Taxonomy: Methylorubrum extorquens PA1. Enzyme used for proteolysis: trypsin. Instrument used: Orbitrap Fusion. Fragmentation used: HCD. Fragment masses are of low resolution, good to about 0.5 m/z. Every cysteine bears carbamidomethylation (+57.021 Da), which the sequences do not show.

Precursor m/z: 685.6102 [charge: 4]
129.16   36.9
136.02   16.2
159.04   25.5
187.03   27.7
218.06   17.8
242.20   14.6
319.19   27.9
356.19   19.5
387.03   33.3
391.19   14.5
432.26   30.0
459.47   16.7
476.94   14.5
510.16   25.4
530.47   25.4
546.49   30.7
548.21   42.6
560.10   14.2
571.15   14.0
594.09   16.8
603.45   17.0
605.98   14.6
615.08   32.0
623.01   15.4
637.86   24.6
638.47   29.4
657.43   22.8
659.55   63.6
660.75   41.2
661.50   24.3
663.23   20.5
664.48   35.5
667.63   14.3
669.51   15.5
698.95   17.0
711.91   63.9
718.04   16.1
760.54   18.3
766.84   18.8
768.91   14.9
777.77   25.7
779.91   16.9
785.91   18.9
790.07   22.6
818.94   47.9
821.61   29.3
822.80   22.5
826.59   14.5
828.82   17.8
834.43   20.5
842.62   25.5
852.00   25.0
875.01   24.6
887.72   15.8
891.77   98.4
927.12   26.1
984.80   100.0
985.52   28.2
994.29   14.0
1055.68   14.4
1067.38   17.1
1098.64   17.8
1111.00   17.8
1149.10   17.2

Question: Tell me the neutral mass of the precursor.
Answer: In daltons, 2738.412, from (m/z − 1.00728) × 4.

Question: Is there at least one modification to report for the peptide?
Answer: Nope.

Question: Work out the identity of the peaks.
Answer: 218.06 [y2 +AK]; 459.47 [y4 +LK]; 530.47 [y5 +A]; 659.55 [y6 +E]; 387.03 [y7++ +I]; 887.72 [y8 +D]; 821.61 [y16++]; 548.21 [y16+++]; 1067.38 [y20++]; 711.91 [y20+++]; 790.07 [y22+++ +AY]; 818.94 [y23+++ +S]; 852.00 [y24+++ +V]; 1098.64 [b10]; 663.23 [b12++ +PE]; 777.77 [b15++ +AAS]; 891.77 [b17++ +LD]; 927.12 [b18++ +A]; 984.80 [b19++ +D]; 129.16 [y1-H2O]; 1055.68 [y10-H2O]; 594.09 [y11++ or y17+++]; 136.02 [imm Y]

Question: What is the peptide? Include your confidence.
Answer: VSVSAYPEKHPEAASLDADIEALKAK, probability 0.99

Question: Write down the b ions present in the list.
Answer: b10, b12, b15, b17, b18 and b19.

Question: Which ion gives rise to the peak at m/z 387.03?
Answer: Peak m/z 387.03 -> y7++: the last 7 residues (IEALKAK), charge 2+.